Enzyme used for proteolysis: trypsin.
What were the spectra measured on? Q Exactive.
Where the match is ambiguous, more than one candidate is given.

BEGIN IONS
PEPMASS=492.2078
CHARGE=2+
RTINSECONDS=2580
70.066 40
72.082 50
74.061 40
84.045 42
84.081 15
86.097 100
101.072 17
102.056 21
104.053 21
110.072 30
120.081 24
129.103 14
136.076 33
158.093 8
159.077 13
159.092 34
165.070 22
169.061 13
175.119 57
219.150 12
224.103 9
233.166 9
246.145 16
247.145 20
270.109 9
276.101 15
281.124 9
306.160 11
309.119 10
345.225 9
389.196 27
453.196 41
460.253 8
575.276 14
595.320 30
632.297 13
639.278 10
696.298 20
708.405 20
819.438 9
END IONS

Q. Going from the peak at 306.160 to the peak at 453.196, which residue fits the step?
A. It works out to 147.036, which fits methionine (M) with oxidation (residue mass 147.035).

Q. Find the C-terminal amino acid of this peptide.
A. R = arginine.

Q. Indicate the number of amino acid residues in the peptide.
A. The peptide is 8 residues long.

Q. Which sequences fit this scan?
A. EGTGWM(ox)MR
Certainty: very likely
Also possible: EGTGWMM(ox)R - long shot
The doubt is over which residue is modified.

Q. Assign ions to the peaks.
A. immonium T = 74.06, immonium E-H2O = 84.05, a1 = 102.06, immonium M = 104.05, y1-NH3 = 158.09, a2 = 159.08, immonium W = 159.09, b2-H2O = 169.06, y1 = 175.12, b3-H2O = 270.11, y2 = 306.16, y3-CH4SO = 389.20, y3 = 453.20, y4-CH4SO = 575.28, y5-CH4SO = 632.30, y4 = 639.28, y5 = 696.30

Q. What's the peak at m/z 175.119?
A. The peak at m/z 175.119 is assigned to y1, which represents the last residue (R), charge 1+.